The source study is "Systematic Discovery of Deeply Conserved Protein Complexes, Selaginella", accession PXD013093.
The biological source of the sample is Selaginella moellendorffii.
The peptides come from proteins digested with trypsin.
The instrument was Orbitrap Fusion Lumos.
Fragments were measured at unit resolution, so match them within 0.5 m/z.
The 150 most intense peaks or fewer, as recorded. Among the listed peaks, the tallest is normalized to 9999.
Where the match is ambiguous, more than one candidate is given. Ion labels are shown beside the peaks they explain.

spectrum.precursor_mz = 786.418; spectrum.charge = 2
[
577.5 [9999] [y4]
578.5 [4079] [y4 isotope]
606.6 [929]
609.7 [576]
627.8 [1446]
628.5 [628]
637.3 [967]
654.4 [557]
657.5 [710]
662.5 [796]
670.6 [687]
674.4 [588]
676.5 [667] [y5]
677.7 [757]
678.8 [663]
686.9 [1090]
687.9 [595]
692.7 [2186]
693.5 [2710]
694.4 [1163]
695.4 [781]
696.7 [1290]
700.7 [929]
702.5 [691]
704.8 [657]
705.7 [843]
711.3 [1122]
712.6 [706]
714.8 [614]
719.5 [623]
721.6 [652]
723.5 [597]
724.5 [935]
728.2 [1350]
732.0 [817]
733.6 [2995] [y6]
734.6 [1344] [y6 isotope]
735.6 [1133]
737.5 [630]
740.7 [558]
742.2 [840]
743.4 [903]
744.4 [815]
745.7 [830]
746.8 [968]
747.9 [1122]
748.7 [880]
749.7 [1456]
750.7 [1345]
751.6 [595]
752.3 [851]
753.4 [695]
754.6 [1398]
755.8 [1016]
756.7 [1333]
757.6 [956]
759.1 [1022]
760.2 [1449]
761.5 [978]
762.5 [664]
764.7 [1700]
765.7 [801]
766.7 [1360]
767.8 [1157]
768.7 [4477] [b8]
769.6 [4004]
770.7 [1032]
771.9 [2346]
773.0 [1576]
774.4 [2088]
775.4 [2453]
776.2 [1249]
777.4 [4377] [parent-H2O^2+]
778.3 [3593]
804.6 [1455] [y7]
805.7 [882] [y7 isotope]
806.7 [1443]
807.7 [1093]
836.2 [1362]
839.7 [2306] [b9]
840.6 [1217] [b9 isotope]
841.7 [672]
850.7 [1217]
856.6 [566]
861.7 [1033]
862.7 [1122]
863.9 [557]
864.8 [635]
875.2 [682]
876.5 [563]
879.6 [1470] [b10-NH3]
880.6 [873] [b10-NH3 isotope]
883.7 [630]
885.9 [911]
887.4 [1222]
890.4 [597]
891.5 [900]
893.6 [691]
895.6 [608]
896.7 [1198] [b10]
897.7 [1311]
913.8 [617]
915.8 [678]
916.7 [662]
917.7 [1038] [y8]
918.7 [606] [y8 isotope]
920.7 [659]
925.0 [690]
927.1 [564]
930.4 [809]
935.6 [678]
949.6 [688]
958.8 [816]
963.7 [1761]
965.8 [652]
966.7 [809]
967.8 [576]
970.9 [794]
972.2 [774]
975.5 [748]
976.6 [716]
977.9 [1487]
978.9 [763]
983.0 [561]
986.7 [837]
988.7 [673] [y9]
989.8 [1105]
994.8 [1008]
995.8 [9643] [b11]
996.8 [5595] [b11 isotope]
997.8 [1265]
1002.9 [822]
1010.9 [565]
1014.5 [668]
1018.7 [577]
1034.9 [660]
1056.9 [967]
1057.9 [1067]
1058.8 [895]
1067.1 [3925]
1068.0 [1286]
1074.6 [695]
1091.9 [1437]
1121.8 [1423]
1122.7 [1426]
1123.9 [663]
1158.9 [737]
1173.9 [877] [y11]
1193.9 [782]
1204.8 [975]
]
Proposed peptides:
#1 AEVVGQALAGVPM(ox)WK: strong, 85%
Modifications: oxidation on M13; Theoretical neutral mass: 1570.8177 Da; Cleavages seen: 7 of 14; Neutral mass: 1570.821 Da; Residues the ladder does not order: A1-V4, G5-Q6, P12-K15